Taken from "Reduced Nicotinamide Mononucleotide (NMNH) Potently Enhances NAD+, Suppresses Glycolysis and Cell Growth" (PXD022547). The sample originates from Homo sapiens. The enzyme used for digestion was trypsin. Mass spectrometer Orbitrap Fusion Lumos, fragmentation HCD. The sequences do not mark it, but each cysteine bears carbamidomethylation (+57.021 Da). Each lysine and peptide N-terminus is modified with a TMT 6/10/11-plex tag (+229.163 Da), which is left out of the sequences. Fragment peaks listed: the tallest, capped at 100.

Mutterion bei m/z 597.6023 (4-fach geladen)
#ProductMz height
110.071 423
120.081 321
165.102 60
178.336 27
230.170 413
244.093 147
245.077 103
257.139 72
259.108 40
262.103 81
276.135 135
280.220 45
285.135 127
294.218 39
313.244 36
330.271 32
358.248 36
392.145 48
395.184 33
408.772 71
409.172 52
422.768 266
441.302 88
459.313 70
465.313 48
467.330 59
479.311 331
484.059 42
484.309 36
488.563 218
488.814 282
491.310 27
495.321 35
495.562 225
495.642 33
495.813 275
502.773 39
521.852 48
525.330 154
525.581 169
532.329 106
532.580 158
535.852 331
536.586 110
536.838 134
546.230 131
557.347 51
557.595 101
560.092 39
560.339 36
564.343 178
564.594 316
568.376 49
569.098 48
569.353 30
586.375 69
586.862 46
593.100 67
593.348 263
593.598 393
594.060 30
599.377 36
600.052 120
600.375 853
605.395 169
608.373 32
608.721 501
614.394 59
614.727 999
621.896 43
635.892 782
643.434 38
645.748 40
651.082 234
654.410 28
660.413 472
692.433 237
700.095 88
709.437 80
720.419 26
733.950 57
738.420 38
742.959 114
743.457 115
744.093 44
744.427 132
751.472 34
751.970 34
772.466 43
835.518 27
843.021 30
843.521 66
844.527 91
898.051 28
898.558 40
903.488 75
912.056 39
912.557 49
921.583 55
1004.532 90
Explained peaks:
110.071: imm(H)
120.081: imm(F)
230.170: intact tag
244.093: y2-H2O
245.077: y2-NH3
257.139: int HF-CO
262.103: y2
276.135: int FQ
285.135: int HF
294.218: b1^2
358.248: b2^2
392.145: y3-NH3
409.172: y3
422.768: b3^2
441.302: int TK-H2O
459.313: int TK
467.330: int KH-CO
479.311: b4^2
495.321: int KH
502.773: y6^2
535.852: b5^2
546.230: y4
593.100: precursor-H2O^4
593.348: precursor-NH3^4
593.598: precursor-NH3^4 iso1
600.375: b6^2
614.727: b10^3
635.892: b7^2
643.434: int ALTK
660.413: b11^3
692.433: b8^2
709.437: b12^3
733.950: b9-H2O^2
742.959: b9^2
743.457: b9^2 iso1
844.527: b3
903.488: y5
921.583: b10^2
1004.532: y6
Top hit: KQELLEALTKHFQD
Certainty: 0.99
PTMs: only the fixed ones | Theoretical neutral mass: 2386.3829 Da | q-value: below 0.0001 | From protein: X-ray repair cross-complementing protein 6 (XRCC6, P12956) | Observed mass: 2386.380 Da | Residues the ladder does not order: Q13-D14